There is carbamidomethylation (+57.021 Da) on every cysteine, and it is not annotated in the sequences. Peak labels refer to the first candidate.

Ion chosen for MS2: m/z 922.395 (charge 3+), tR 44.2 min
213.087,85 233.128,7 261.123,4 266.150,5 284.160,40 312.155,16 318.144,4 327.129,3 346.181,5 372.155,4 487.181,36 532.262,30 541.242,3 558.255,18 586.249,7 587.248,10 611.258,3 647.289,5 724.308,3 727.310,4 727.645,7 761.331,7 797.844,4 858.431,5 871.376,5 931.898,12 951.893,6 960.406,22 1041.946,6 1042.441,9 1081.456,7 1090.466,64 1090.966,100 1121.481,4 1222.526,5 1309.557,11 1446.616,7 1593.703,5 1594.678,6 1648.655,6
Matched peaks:
213.087  int(PD)
233.128  int(YP-CO)
261.123  int(YP)
312.155  int(PDV)
318.144  int(PYG)
327.129  int(GPGD)
346.181  y3+
372.155  b3+
487.181  b4+
532.262  y4+
558.255  a5+
586.249  b5+
587.248  int(PYGPGD)
647.289  y5+
761.331  y6+
931.898  y16++
951.893  y17-NH3++
960.406  y17++
1041.946  y18++
1042.441  y18++ iso1
1081.456  y19-H2O++
1090.466  y19++
1090.966  y19++ iso1
1121.481  y9+
1222.526  y10+
1309.557  y11+
1446.616  y12+
Peptide call: [Gln->pyro-Glu]-QYPDVPYGPGDFHSTCSINDWGNR (near certain, 99%)
Calculated mass: 2764.1612 Da
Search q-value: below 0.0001
Taxon: Nezara viridula

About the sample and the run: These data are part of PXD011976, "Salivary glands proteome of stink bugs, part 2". Taxonomy: Nezara viridula. The sample: material: salivary glands; sex and stage: mature female; extract: soluble protein extract, trypsin digest. The proteins had been digested by trypsin. Note that the instrument was Q Exactive Plus.